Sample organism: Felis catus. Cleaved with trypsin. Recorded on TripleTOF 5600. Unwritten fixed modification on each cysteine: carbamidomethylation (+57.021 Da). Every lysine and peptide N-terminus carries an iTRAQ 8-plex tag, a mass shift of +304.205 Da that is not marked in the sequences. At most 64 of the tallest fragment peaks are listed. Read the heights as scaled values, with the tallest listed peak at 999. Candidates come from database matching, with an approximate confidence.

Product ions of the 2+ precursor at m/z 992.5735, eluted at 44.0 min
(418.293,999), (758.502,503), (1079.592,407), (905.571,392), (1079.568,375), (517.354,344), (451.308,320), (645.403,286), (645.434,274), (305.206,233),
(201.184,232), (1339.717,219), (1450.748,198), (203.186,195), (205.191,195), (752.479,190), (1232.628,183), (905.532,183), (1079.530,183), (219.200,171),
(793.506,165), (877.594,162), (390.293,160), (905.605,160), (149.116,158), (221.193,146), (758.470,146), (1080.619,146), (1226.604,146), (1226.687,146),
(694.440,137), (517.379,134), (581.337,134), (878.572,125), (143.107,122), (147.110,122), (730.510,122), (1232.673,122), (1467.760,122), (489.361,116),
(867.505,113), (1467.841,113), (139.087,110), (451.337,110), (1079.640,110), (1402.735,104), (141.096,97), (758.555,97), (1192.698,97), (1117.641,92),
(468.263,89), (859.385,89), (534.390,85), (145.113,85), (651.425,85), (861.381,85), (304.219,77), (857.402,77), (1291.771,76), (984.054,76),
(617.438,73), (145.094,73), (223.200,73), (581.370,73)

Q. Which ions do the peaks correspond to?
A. 390.293 (a1), 418.293 (b1), 451.308 (y1), 489.361 (a2), 517.354 (b2), 617.438 (a3), 651.425 (y3), 730.510 (a4), 752.479 (y4), 758.502 (b4), 867.505 (y5), 905.571 (b5), 984.054 (precursor-NH3++), 1079.592 (y7), 1117.641 (b7), 1232.673 (b8), 1339.717 (y9), 1402.735 (b10-H2O), 1450.748 (y10-NH3), 1467.760 (y10)

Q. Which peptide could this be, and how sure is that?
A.
#1 LVQLFPDDTSLK [99%]